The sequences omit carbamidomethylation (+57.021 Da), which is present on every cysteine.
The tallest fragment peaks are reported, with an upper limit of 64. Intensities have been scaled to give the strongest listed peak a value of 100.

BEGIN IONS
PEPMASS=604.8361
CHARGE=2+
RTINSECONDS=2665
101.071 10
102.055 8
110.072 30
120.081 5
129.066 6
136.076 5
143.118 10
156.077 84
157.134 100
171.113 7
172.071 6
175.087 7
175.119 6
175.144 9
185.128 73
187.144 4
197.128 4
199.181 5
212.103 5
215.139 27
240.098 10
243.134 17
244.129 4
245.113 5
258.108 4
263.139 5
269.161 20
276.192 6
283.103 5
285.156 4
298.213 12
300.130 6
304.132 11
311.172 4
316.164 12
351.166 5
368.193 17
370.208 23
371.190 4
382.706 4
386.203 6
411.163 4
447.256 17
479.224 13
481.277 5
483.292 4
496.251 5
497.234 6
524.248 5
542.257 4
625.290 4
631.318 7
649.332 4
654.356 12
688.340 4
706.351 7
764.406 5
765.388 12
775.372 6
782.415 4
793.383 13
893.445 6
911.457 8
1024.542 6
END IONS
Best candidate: AILEQGNITIH
How sure: very strong, 99%
Also possible: none
PTMs: none
Formula: C53H89N15O17
Calculated monoisotopic mass: 1207.6561 Da
Precursor error: +1.3 ppm
Intensity explained: 68%
Backbone bonds with an ion: 8 of 10
Specificity: one end was not made by the enzyme
Order not fixed by the main ion series: A1-I2, G6-N7
Matched peaks: {"imm Q": 101.071, "imm E": 102.055, "imm H": 110.072, "y1": 156.077, "a2": 157.134, "GN internal": 172.071, "b2": 185.128, "IT-28 internal": 187.144, "IT-18 internal": 197.128, "IT internal": 215.139, "EQ-18 internal": 240.098, "LE internal": 243.134, "EQ internal": 258.108, "y2": 269.161, "GNI internal": 285.156, "b3": 298.213, "QGN internal": 300.130, "y3": 370.208, "LEQ internal": 371.190, "y7-18^2": 382.706, "GNIT internal": 386.203, "y4": 483.292, "y6": 654.356, "y7-18": 764.406, "y7-17": 765.388, "y7": 782.415, "y8-18": 893.445, "y8": 911.457, "y9": 1024.542}

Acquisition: The origin of the sample is Synechococcus elongatus PCC 7942 = FACHB-805. Recorded for this sample: strain: PCC 7942; material: isolated thylakoid membranes; genotype: wild type; medium: BG11; treatment: growth light (40 µmol photons m-2 s-1); time: 14 days. Cleaved with trypsin. For these measurements the instrument was Q Exactive.